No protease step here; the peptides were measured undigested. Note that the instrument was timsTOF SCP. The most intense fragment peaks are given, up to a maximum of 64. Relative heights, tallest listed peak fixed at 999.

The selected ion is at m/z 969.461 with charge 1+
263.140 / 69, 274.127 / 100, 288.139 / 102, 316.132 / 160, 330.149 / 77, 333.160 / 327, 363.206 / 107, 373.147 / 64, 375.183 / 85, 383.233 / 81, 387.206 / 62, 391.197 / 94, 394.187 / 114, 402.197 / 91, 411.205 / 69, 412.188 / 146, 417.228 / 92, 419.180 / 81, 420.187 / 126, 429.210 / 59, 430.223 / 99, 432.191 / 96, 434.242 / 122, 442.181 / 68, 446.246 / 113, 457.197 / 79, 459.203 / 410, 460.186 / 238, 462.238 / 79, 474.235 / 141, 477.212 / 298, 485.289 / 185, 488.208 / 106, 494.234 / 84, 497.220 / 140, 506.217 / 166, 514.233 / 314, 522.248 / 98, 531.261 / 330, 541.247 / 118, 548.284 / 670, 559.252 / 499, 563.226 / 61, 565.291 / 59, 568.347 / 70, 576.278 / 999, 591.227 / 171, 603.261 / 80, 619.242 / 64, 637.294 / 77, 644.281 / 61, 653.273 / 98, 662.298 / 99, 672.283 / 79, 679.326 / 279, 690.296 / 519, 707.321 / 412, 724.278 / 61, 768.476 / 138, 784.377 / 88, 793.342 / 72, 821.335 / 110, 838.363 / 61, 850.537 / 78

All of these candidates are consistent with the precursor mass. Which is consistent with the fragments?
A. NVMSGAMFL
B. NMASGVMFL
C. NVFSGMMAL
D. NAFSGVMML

Option D.

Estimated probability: 0.99
Ion assignments:
576.28,b6
548.28,a6
690.30,b7-NH3
559.25,b6-NH3
707.32,b7
459.20,b5-H2O
333.16,b3
477.21,b5
679.33,a7
460.19,b5-NH3
420.19,b4
394.19,y3
821.34,b8-NH3
288.14,GVM internal
391.20,FSGV internal
784.38,y7
419.18,GVMM internal
637.29,y6
263.14,y2
838.36,b8